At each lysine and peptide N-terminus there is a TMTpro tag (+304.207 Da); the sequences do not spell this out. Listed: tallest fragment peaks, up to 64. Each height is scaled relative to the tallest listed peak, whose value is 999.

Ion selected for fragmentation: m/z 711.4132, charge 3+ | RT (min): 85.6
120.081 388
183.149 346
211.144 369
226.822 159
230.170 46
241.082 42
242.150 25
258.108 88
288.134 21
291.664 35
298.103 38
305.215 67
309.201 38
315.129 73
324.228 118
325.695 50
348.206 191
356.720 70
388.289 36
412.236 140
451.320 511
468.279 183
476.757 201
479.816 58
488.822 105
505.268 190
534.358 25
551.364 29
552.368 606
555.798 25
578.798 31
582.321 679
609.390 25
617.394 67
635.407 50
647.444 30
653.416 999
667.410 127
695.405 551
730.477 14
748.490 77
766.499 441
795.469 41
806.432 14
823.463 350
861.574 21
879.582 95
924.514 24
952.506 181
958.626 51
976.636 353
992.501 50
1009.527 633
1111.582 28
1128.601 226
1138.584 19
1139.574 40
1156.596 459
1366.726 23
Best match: YNLQEGFPLLTTK (confidence 0.99)
PTMs: only the fixed ones
Formula: C87[13C]14H160N18[15N]4O27
Error: +0.2 ppm
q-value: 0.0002
Observed mass: 2131.218 Da
Residues the ladder does not order: none
Explained peaks:
- Imm-F, 120.081
- PL-CO internal, 183.149
- PL internal, 211.144
- LQ internal, 242.150
- QE internal, 258.108
- tag ion, 305.215
- QEG internal, 315.129
- PLL internal, 324.228
- y1, 451.320
- b1, 468.279
- y6-H2O++, 479.816
- y6++, 488.822
- y2-H2O, 534.358
- y2, 552.368
- b2, 582.321
- y3-H2O, 635.407
- y3, 653.416
- a3, 667.410
- b3, 695.405
- y4-H2O, 748.490
- y4, 766.499
- a4, 795.469
- b4-NH3, 806.432
- b4, 823.463
- y5-H2O, 861.574
- y5, 879.582
- a5, 924.514
- b5, 952.506
- y6-H2O, 958.626
- y6, 976.636
- b6-NH3, 992.501
- b6, 1009.527
- a7, 1128.601
- b7-H2O, 1138.584
- b7-NH3, 1139.574
- b7, 1156.596
- b9, 1366.726

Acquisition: This one is from Bdellovibrio bacteriovorus HD100. Experimental condition: strain: HD100 and K-12 MG1655; material: cell pellet; genotype: wild type; medium: Ca/HEPES buffer. The digest was prepared with trypsin. Acquired on Orbitrap Fusion Lumos.